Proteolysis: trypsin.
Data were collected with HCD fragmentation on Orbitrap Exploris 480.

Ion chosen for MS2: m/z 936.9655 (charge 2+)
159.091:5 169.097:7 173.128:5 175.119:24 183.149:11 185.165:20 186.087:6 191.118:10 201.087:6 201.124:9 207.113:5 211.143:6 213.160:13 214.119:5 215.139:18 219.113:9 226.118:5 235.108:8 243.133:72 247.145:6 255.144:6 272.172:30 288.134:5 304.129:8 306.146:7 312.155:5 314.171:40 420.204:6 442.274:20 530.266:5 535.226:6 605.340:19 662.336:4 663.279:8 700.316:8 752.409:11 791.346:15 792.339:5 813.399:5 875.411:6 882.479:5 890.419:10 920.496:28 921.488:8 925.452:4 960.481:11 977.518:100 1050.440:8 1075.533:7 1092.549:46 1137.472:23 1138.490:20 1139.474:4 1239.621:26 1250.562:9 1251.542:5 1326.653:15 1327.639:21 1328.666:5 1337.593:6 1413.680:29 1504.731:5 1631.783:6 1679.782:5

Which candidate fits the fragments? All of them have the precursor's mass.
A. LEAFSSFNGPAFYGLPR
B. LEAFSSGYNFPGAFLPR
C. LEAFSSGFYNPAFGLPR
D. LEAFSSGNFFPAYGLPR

Option A: LEAFSSFNGPAFYGLPR. Ion types: b and y; matched: 9 for A, 4 for B, 5 for C and 7 for D.

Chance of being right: 99%
Explained peaks: y1 (175.119), y2 (272.172), y4 (442.274), y5 (605.340), y6 (752.409), y8 (920.496), y9 (977.518), b2 (243.133), b3 (314.171), y2-NH3 (255.144), b5-H2O (530.266), a2 (215.139), internal PA (169.097), internal LP-CO (183.149), internal AF-CO (191.118), internal EA (201.087), internal FS-CO (207.113), internal LP (211.143), internal AF (219.113), internal GPA (226.118), internal FS (235.108), internal AFS-H2O (288.134), internal AFS (306.146)
Another precursor seems to contribute: VIADEGDIFVAGGVESISC(cam)VQQDMNR, 3+, precursor 937.11. Ions: b2 (213.160), y3 (420.204), y4 (535.226), b7 (700.316), y6 (791.346), b8 (813.399), y7 (890.419), y8 (1050.440), y9 (1137.472), y10 (1250.562), y11 (1337.593)